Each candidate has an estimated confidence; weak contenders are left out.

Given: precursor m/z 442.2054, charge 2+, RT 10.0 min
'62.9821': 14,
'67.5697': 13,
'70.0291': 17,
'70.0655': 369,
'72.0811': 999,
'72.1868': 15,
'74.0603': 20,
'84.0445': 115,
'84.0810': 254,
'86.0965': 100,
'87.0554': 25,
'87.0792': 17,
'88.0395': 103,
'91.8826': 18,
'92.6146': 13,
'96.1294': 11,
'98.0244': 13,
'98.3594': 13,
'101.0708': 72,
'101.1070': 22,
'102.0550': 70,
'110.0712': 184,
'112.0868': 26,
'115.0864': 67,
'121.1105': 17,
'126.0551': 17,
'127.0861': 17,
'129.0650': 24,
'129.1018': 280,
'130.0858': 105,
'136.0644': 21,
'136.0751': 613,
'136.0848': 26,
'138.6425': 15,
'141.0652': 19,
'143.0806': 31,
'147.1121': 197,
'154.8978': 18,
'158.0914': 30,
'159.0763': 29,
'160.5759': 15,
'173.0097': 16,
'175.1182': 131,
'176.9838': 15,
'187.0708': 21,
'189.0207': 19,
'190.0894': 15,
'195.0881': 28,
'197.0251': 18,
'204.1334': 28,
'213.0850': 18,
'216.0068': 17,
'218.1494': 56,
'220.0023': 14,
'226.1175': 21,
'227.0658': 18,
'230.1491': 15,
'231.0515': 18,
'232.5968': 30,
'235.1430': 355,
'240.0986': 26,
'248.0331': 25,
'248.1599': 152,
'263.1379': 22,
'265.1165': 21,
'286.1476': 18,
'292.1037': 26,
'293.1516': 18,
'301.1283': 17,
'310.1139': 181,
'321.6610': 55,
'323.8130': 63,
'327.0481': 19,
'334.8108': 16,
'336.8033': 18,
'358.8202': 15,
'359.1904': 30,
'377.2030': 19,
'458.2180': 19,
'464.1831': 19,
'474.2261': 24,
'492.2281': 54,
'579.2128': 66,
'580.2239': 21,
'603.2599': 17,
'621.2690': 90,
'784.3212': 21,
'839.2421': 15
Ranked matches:
1. VYEDETK | 99%
Modifications: none; Molecular formula: C38H58N8O16; Error: -0.9 ppm; Intensity explained: 59%; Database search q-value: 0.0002; Protein: Paralemmin-1 (PALM, O75781); Position in protein: 205-211; Observed mass: 882.396 Da
Labelled peaks: 147.1121 [y1+ +K], 248.1599 [y2+ +T], 377.2030 [y3+ +E], 492.2281 [y4+ +D], 621.2690 [y5+ +E], 263.1379 [b2+ +VY], 129.1018 [y1-H2O+], 130.0858 [y1-NH3+], 230.1491 [y2-H2O+], 359.1904 [y3-H2O+], 603.2599 [y5-H2O+], 235.1430 [a2+], 72.0811 [imm. V], 74.0603 [imm. T], 84.0445 [imm. E-H2O], 84.0810 [imm. K-NH3], 88.0395 [imm. D], 101.1070 [imm. K], 102.0550 [imm. E], 136.0751 [imm. Y]

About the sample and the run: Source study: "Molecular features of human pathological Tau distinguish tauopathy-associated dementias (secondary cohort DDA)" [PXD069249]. The sample is from Homo sapiens. Brain homogenised, sarkosyl-insoluble fraction isolated, FASP digestion with trypsin, C18 desalting; nanoLC (120 min gradient, C18) on Q Exactive, label-free DDA with HCD. Experimental condition: material: brain tissue, Brodmann area 39; extract: sarkosyl-insoluble fraction; clinical group: corticobasal degeneration. Protease: trypsin. Spectra were recorded on Q Exactive HF using HCD fragmentation.